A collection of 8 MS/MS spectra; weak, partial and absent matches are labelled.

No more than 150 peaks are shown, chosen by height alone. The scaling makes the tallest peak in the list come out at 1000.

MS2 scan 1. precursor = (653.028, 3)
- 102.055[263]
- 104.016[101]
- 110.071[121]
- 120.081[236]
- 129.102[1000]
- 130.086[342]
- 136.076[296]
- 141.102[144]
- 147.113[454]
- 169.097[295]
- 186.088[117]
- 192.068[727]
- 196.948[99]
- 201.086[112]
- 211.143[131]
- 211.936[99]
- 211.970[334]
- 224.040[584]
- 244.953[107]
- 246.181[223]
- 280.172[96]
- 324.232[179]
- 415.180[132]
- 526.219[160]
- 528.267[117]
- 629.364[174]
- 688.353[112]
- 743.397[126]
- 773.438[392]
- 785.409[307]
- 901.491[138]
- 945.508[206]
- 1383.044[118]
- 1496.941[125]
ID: KSSNLVNASNQVIGVGELK, weak
Neutral mass: 1956.062 Da
Peaks accounted for:
y1-H2O: 129.102
y1: 147.113
y1-NH3: 130.086
E immonium: 102.055
b6: 629.364
b9: 901.491
b7: 743.397

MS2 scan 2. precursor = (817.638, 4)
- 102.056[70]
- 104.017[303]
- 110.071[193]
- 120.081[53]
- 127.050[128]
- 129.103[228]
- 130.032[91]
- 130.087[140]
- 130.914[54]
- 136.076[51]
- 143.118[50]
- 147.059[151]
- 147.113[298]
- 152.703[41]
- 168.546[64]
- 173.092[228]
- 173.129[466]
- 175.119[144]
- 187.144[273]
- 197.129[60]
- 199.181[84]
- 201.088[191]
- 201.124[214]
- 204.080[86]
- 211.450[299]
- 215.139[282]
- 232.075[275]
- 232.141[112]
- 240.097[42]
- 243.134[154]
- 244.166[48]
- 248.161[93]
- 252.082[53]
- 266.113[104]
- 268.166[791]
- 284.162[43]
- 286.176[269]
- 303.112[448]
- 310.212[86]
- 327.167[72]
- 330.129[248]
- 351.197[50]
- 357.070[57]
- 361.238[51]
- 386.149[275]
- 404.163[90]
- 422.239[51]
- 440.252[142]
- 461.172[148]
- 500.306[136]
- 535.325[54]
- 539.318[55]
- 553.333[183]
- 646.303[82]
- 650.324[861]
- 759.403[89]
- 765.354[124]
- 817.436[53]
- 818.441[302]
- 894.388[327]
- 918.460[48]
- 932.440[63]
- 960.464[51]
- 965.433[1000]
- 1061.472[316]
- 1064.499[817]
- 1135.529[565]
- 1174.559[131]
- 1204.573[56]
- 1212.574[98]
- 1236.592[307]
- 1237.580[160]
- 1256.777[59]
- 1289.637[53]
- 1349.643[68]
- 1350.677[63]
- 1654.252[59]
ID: C[+71.0371]GATISIEDGETDEHVTIIEHLNNEDITK, strong
Neutral mass: 3266.523 Da
Peaks accounted for:
b3: 303.112
y1: 147.113
b4-H2O: 386.149
b2: 232.075
y1-H2O: 129.103
H immonium: 110.071
a1: 147.059
y1-NH3: 130.087
y10: 1212.574
y2: 248.161
b4: 404.163
a2: 204.080
E immonium: 102.056
y3: 361.238

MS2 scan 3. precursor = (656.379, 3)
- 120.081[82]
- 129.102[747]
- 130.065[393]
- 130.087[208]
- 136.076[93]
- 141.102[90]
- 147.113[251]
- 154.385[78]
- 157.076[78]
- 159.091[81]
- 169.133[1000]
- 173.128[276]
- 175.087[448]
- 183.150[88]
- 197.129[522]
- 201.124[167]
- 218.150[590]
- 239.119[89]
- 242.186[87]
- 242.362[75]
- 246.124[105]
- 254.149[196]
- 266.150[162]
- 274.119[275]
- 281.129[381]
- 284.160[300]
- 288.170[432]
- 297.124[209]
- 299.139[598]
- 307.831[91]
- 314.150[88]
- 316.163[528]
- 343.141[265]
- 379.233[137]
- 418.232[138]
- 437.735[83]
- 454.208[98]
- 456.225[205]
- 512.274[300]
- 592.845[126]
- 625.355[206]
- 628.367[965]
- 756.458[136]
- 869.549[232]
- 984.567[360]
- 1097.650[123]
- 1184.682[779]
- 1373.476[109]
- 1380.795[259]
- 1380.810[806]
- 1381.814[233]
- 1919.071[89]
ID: not identified
Neutral mass: 1966.115 Da

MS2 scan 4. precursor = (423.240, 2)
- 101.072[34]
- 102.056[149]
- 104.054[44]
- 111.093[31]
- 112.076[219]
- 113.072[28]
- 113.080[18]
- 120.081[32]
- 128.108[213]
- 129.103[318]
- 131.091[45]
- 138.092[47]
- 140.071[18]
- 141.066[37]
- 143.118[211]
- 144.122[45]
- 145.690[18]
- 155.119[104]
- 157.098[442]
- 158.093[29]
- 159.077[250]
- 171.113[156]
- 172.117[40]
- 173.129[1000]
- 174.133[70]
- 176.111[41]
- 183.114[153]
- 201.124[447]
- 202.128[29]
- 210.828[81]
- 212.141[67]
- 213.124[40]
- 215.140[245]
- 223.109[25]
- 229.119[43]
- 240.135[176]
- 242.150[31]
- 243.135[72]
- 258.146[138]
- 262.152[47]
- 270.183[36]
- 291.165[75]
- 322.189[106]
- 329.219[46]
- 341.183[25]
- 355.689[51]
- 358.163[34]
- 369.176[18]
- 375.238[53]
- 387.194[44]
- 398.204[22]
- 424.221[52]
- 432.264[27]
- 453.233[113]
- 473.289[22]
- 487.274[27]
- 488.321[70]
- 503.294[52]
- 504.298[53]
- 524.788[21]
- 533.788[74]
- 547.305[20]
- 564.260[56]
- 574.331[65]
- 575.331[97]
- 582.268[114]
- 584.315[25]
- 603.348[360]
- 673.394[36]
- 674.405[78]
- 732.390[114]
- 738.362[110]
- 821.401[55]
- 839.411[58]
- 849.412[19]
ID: LEDIISR, moderate
Neutral mass: 844.465 Da
Peaks accounted for:
y5: 603.348
a2: 215.140
E immonium: 102.056
y6: 732.390
b4-H2O: 453.233
b2: 243.135
y4: 488.321
y3: 375.238
y2: 262.152
b3: 358.163
y1-NH3: 158.093

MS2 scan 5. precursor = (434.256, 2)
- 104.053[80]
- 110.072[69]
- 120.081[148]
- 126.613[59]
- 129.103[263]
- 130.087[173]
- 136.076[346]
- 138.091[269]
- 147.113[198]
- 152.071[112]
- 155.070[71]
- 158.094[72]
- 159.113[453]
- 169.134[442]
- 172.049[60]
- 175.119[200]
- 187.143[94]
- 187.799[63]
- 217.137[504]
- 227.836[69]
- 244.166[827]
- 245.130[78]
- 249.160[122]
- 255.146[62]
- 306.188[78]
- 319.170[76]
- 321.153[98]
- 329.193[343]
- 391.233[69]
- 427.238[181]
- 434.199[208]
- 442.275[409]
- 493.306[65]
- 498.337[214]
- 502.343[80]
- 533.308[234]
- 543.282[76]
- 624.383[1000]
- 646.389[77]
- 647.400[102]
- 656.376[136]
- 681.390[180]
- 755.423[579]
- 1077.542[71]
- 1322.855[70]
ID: none found
Neutral mass: 866.497 Da

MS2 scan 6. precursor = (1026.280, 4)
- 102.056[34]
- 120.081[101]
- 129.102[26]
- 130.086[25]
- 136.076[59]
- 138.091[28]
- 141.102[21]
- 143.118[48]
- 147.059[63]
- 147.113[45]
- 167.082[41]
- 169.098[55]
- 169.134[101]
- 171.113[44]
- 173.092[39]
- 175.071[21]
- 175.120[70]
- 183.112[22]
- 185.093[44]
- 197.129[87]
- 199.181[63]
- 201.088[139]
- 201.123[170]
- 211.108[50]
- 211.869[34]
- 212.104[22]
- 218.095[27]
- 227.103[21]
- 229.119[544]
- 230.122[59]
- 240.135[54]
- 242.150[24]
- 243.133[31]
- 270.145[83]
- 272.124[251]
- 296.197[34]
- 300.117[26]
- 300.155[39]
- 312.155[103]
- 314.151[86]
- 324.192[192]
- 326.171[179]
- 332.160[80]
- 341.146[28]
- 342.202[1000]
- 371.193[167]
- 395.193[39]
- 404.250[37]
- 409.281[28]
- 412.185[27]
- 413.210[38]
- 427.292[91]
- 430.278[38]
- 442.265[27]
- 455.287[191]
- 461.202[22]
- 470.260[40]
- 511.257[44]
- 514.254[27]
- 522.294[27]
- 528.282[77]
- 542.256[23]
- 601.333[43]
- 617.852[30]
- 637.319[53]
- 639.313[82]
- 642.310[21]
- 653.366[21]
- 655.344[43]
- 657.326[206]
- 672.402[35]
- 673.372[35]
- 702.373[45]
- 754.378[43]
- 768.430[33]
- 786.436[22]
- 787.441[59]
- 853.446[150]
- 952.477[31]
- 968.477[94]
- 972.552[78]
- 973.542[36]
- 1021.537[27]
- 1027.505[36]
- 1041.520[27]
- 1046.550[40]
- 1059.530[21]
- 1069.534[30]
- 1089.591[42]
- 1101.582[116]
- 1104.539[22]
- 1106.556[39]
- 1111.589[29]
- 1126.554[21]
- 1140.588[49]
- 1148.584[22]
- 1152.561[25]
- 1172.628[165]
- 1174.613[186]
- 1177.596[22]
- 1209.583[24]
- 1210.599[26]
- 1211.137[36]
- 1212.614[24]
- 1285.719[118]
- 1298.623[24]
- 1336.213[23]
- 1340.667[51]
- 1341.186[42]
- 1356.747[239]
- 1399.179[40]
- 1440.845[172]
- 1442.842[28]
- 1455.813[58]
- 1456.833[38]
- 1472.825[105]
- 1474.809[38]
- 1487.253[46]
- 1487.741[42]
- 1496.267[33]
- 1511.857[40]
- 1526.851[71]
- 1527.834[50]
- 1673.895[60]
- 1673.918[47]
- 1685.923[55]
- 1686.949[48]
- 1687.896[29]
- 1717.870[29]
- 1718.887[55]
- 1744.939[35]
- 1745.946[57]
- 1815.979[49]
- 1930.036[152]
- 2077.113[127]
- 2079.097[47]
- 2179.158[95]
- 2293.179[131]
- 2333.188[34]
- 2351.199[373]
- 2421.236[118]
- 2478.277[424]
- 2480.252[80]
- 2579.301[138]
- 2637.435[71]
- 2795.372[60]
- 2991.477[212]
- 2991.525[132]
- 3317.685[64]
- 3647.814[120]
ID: EVLIPSFPVEPVDTTGAGDTFNAAFAVALAEGKDIEAALR, very strong
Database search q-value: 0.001; Neutral mass: 4101.091 Da
Peaks accounted for:
b3: 342.202
b2: 229.119
y25: 2478.277
internal EAA: 272.124
y13: 1356.747
internal PSFPVE: 657.326
b3-H2O: 324.192
b4: 455.287
internal PVE: 326.171
a2: 201.123
internal LAEG: 371.193
y11: 1172.628
y19: 1930.036
internal AE: 201.088
y26: 2579.301
y30: 2991.525
y22: 2293.179
y20: 2077.113
y36: 3647.814
y12: 1285.719
y24: 2421.236
y10: 1101.582
internal PVD: 312.155
internal PV-CO: 169.134
F immonium: 120.081
a4: 427.292
internal PV: 197.129
internal PSF-H2O: 314.151
internal PSF: 332.160
y9: 972.552
internal PSFPV: 528.282
y15: 1526.851
y1: 175.120
y28: 2795.372
b2 isotope: 230.122
y7: 787.441
y14: 1455.813
y17 isotope: 1745.946
internal PVEPVD: 637.319
y27^2: 1340.667
b2-H2O: 211.108
y18: 1815.979
internal AV-CO: 143.118
y16: 1673.918
y30-H2O^2: 1487.253
internal AV: 171.113
internal PS: 185.093
y21^2: 1089.591
internal PS-H2O: 167.082
internal AE-CO: 173.092
y4: 430.278
y24^2: 1211.137
y6: 672.402
y17: 1744.939
a1: 102.056
y23-NH3: 2333.188
b7-H2O: 768.430
y30^2: 1496.267
internal IE: 243.133
b10: 1111.589
internal PVDTT: 514.254
internal PVEPV: 522.294
internal AVA: 242.150
b7: 786.436
internal EP: 227.103

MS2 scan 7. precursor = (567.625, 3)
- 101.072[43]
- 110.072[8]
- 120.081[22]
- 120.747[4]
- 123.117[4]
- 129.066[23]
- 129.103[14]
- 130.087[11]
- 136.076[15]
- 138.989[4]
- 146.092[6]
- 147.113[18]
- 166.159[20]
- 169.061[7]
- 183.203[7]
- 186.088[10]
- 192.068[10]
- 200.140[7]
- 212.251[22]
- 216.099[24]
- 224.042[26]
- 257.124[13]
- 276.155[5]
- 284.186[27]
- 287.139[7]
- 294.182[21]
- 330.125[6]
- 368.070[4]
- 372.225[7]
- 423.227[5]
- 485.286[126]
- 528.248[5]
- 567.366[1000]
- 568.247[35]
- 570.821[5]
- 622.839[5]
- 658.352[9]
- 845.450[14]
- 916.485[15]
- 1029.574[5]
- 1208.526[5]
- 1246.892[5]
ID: no reliable match
Neutral mass: 1699.853 Da

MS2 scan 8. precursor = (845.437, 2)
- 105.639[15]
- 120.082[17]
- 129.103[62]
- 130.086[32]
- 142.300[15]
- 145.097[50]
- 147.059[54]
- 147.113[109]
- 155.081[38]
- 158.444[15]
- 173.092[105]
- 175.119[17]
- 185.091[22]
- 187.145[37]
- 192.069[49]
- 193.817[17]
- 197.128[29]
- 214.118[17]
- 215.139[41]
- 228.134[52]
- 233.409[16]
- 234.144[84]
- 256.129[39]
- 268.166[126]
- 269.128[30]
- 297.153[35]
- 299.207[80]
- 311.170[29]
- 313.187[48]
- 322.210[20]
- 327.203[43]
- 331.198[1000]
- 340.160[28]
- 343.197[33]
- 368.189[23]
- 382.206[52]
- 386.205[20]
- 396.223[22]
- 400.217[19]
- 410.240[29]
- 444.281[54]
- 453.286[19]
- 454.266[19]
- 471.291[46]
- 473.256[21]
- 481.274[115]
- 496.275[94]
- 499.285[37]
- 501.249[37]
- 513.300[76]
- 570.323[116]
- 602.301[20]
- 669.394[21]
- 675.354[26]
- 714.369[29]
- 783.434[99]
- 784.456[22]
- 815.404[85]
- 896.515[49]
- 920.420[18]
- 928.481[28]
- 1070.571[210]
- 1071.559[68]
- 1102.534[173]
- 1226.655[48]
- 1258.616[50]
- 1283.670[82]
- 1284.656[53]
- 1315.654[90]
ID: none found
Neutral mass: 1688.859 Da

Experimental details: The specimen is from Bacillus subtilis subsp. subtilis str. 168. The study maps protein–protein interactions in Bacillus subtilis by combining in-cell crosslinking MS, co-fractionation MS and AlphaFold-Multimer structure prediction. In this co-fractionation dataset, lysates of cells crosslinked in vivo with DSSO and of untreated cells (three replicates each) were separated by size exclusion chromatography and fractions analysed by label-free LC-MS/MS to compare co-elution profiles. Digestion: trypsin. Instrument used: Q Exactive.